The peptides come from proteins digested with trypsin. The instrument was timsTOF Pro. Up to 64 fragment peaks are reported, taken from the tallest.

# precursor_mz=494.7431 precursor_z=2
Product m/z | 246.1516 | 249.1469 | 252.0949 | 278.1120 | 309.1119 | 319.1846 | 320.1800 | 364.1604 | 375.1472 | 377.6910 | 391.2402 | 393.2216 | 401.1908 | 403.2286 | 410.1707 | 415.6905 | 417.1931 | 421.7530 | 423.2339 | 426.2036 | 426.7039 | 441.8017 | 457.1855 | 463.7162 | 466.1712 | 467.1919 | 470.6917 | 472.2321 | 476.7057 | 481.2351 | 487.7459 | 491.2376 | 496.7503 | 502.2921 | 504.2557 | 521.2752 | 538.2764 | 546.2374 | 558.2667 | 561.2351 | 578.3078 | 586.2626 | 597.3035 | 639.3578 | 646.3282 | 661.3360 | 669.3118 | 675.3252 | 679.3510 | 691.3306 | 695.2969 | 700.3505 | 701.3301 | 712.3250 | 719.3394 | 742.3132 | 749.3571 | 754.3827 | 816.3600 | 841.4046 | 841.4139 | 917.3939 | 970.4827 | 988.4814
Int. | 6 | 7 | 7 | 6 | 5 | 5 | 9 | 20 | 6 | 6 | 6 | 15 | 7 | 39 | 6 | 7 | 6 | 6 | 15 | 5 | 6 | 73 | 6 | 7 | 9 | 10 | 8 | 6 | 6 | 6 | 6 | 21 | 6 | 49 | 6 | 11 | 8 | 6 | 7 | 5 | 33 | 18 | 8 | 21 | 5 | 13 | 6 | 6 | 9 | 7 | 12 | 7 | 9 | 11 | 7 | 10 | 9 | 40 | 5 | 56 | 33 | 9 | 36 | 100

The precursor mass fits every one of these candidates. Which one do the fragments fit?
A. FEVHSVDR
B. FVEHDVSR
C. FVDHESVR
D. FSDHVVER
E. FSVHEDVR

Answer: D

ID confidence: 99%
Assigned peaks:
- 320.1800: y5 2+
- 377.6910: y6 2+
- 403.2286: y3
- 502.2921: y4
- 558.2667: a5
- 586.2626: b5
- 639.3578: y5
- 754.3827: y6
- 841.4139: y7
- 988.4814: precursor